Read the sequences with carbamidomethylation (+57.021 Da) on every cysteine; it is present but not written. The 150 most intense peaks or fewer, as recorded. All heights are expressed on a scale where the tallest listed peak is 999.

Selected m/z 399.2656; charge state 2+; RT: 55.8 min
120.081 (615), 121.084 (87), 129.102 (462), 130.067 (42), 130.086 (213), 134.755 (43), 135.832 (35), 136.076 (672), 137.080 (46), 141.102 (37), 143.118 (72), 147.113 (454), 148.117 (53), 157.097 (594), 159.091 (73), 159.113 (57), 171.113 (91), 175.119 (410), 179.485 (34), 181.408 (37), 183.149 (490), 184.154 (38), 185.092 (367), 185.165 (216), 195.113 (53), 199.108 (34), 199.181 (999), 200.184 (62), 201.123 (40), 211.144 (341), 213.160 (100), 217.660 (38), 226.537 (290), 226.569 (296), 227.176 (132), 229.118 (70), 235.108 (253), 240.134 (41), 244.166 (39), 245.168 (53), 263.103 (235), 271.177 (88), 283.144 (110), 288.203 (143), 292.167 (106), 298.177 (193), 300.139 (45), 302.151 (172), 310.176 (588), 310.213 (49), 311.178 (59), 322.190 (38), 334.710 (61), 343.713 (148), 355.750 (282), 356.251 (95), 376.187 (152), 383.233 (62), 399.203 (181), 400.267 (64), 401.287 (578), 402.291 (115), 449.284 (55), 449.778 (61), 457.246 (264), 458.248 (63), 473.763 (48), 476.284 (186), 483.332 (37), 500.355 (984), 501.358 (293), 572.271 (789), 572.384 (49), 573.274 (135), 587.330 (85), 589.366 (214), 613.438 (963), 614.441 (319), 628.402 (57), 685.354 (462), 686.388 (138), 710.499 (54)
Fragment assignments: 175.119 y1, 288.203 y2, 401.287 y3, 500.355 y4, 613.438 y5, 710.499 y6, 355.750 y6++, 185.092 b2, 298.177 b3, 271.177 y2-NH3, 483.332 y4-NH3, 157.097 a2, 310.213 int. PLV, 356.251 y6++ 13C, 402.291 y3 13C, 501.358 y4 13C, 614.441 y5 13C
ID: SPLVLIR
Estimated confidence: 0.99
Elemental formula: C37H68N10O9; Mass error: -0.5 ppm; Backbone bonds with an ion: 6 of 6; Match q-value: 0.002; Taxon: Fervidobacterium pennivorans; Neutral mass: 796.517 Da; Termini: one end was not made by the enzyme; Stretches of unproven order: none

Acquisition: The sample was sourced from Fervidobacterium pennivorans DSM 9078. The study asks which enzymes the thermophilic anaerobe Fervidobacterium pennivorans DSM 9078 uses to degrade chicken feather keratin. Cells were grown with feather or glucose as the sole carbon source, and both the cellular proteome and the exoproteome were analysed by label-free shotgun proteomics. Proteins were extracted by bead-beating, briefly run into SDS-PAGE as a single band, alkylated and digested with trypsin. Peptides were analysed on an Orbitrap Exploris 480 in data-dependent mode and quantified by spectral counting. The sample: strain: DSM 9078; genome: CP003260. Digestion: trypsin. Instrument of acquisition: Orbitrap Exploris 480.